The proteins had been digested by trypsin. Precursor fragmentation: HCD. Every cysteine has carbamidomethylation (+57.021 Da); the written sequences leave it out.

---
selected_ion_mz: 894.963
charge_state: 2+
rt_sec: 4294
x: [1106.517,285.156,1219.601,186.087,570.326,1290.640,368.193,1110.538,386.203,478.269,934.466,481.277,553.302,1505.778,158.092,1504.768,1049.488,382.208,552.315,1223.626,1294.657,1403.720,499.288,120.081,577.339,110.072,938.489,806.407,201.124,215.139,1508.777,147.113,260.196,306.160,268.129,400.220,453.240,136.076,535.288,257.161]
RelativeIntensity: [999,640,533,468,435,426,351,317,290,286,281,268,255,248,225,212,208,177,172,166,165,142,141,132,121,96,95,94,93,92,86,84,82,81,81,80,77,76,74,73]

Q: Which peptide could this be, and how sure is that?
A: NAVTLAIGDGANDVSMIK
Probability: 99%

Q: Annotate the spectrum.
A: 147.113 y1 +K, 260.196 y2 +I, 478.269 y4 +SM, 577.339 y5 +V, 806.407 y7 +ND, 934.466 y9 +GA, 1049.488 y10 +D, 1106.517 y11 +G, 1219.601 y12 +I, 1290.640 y13 +A, 1403.720 y14 +L, 1504.768 y15 +T, 186.087 b2 +NA, 285.156 b3 +V, 386.203 b4 +T, 499.288 b5 +L, 570.326 b6 +A, 268.129 b3-NH3, 368.193 b4-H2O, 481.277 b5-H2O, 552.315 b6-H2O, 553.302 b6-NH3, 158.092 a2, 257.161 a3, 201.124 internal VT, 215.139 internal TL, 1505.778 y15 iso1

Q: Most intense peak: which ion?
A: For m/z 1106.517, the assignment is y11: the last 11 residues (GDGANDVSMIK), charge 1+.

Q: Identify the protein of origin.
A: Probable phospholipid-transporting ATPase IM (ATP8B4, Q8TF62), residues 807 to 824.

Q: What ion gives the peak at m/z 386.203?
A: The peak at m/z 386.203 comes from b4, that is, the first 4 residues (NAVT), charge 1+.

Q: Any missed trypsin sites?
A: Zero missed sites.